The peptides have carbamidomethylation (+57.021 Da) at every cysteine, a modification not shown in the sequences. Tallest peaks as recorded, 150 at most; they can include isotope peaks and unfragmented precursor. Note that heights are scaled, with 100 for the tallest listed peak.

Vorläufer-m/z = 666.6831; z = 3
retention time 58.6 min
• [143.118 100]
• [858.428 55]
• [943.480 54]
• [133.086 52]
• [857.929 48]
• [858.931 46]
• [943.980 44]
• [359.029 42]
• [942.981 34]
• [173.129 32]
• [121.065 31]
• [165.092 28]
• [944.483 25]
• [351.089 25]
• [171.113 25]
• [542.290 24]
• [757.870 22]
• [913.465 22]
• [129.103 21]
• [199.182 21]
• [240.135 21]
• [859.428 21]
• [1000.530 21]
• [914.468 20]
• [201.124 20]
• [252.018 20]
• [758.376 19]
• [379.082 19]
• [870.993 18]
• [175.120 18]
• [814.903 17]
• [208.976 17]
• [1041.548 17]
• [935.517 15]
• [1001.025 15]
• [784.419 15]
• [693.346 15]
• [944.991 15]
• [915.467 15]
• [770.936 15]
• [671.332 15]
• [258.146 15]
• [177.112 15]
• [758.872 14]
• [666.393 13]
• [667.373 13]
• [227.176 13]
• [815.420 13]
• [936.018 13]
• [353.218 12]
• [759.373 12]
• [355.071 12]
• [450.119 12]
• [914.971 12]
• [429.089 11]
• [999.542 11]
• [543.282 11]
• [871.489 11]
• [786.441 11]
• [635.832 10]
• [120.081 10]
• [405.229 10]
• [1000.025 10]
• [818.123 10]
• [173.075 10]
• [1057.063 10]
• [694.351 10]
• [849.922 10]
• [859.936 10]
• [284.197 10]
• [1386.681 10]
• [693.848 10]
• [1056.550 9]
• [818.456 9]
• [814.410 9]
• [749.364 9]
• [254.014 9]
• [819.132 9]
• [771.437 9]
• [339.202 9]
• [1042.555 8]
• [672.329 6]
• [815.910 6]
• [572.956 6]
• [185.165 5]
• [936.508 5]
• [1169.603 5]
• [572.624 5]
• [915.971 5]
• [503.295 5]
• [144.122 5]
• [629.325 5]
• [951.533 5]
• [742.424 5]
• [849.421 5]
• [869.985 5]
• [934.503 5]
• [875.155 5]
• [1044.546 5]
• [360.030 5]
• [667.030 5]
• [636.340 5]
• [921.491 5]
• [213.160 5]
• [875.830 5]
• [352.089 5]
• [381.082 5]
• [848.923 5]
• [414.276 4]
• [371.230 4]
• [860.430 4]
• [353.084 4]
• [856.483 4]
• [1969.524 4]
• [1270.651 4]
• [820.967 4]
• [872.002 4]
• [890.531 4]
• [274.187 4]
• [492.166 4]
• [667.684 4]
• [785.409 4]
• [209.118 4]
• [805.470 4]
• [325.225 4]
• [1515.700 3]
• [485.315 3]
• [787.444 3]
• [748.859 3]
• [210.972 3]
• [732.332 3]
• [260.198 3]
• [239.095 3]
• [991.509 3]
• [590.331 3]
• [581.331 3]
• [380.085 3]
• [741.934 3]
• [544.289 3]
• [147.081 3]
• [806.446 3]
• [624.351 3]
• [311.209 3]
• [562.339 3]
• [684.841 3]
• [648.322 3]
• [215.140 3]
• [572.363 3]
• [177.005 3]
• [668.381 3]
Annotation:
y1	175.120
y2	274.187
y3	405.229
y4	542.290
y5	671.332
y6	784.419
y7	913.465
y8	1041.548
y9	1169.603
y10	1270.651
y10 2+	635.832
y11 2+	693.346
y12 2+	757.870
y13 2+	814.410
y14 2+	857.929
y16 2+	942.981
b2	171.113
b3	284.197
b4	371.230
y11-NH3 2+	684.841
y12-H2O 2+	748.859
y12-NH3 2+	749.364
y14-H2O 2+	848.923
b4-H2O	353.218
a2	143.118
internal GIS-H2O	240.135
internal GIS	258.146
a2 iso1	144.122
y11 2+ iso1	693.848
y11 2+ iso2	694.351
y12 2+ iso1	758.376
y12 2+ iso2	758.872
y12 2+ iso3	759.373
y14-H2O 2+ iso1	849.421
y14-H2O 2+ iso2	849.922
y14 2+ iso1	858.428
y14 2+ iso2	858.931
y14 2+ iso3	859.428
y7 iso1	914.468
y7 iso2	915.467
y16 2+ iso1	943.480
y16 2+ iso2	943.980
y16 2+ iso3	944.483
y8 iso1	1042.555
Rank 1: LGISLEDTQKELEHMVR, 0.99
Chemical formula: C85H144N24O29S
Monoisotopic mass: 1997.0252 Da
Matched intensity: 47%
Bond coverage: 16 of 16
Protein match: D-aminoacyl-tRNA deacylase 1 (DTD1, Q8TEA8)
Location: 31-47
Taxon: Homo sapiens
Measured neutral mass: 1997.027 Da
Order taken from the database: none

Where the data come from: Taxon: Homo sapiens. Frag. method: HCD.